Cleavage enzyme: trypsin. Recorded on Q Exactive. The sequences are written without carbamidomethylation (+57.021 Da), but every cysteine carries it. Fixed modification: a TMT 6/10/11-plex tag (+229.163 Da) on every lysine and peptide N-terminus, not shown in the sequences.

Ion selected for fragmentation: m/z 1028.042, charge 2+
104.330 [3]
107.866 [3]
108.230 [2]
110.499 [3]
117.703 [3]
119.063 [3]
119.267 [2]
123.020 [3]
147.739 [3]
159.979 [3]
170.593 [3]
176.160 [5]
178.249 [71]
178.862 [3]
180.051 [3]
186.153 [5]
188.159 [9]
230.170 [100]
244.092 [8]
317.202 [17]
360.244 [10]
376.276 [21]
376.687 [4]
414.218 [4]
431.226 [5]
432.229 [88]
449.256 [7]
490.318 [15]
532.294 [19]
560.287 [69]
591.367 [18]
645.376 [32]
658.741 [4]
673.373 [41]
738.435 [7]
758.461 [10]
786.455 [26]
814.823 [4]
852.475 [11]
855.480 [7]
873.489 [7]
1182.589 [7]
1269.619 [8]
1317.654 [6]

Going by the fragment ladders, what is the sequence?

Precursor: m/z 1028.042; charge: 2+; neutral mass: 2054.069 Da.

y ladder (C-terminus first), start = water + proton (19.018):
y1 376.276: +357.258 = K(+229.16)
y2 490.318: +114.042 = N
y3 591.367: +101.049 = T
y4 738.435: +147.068 = F
y5 852.475: +114.040 = N
y? 1182.589: +330.114 = an unresolved gap
y? 1269.619: +87.030 = S
MH+ minus the last y ion: 785.46 = an unresolved gap

Beginning at a proton (1.007), read the b ions from the N-terminus:
b1 317.202: +316.195 = S with the terminal +229.16
b2 432.229: +115.027 = D
b3 560.287: +128.058 = Q
b4 673.373: +113.086 = L/I
b5 786.455: +113.082 = L/I
b6 873.489: +87.034 = S
b? 1317.654: +444.165 = an unresolved gap

These steps get as far as SDQLLS{330.114}NFTNK, leaving the gaps open. Any L could be I.

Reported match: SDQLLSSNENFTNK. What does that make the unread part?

SNE accounts for the 330.114 gap (calc. 330.118).
Peptide mass: 2054.069 Da (calculated).

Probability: 0.99
Labelled peaks: y1 = 376.276; y2 = 490.318; y3 = 591.367; y4 = 738.435; y5 = 852.475; y8 = 1182.589; y9 = 1269.619; b1 = 317.202; b2 = 432.229; b3 = 560.287; b4 = 673.373; b5 = 786.455; b6 = 873.489; b10 = 1317.654; b2-H2O = 414.218; b6-H2O = 855.480; a3 = 532.294; a4 = 645.376; a5 = 758.461; internal DQ = 244.092; intact tag = 230.170